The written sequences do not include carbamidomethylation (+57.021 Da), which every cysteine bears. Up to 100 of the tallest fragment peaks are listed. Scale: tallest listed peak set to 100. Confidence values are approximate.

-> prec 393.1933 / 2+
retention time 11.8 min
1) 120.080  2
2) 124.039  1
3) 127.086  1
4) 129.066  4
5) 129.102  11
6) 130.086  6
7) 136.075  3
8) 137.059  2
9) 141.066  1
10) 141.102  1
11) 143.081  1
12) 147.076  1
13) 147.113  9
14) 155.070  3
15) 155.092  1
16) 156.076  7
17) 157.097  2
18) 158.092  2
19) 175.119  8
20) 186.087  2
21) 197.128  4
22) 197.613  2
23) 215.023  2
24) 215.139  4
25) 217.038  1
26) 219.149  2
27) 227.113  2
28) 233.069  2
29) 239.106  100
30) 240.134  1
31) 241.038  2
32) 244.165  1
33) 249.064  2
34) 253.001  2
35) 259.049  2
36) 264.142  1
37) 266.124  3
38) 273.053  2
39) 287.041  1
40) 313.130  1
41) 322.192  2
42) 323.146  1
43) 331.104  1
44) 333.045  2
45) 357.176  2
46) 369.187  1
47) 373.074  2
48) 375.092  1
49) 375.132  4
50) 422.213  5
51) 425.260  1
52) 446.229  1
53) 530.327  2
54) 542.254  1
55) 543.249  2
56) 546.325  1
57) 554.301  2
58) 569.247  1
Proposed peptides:
  EISSAAAH, 60%
Fragment annotation: 156.076 [y_1 +H]; 227.113 [y_2 +A]; 369.187 [y_4 +AA]; 543.249 [y_6 +SS]; 215.139 [a_2]

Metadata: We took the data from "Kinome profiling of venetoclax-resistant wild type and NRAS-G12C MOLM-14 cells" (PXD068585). The origin of the sample is Homo sapiens. Recorded for this sample: strain: MOLM-14; material: cells; genotype: NRAS G12C; extract: multiplexed kinase inhibitor bead enrichment. enzyme=trypsin. Data were collected with HCD fragmentation on Q Exactive HF.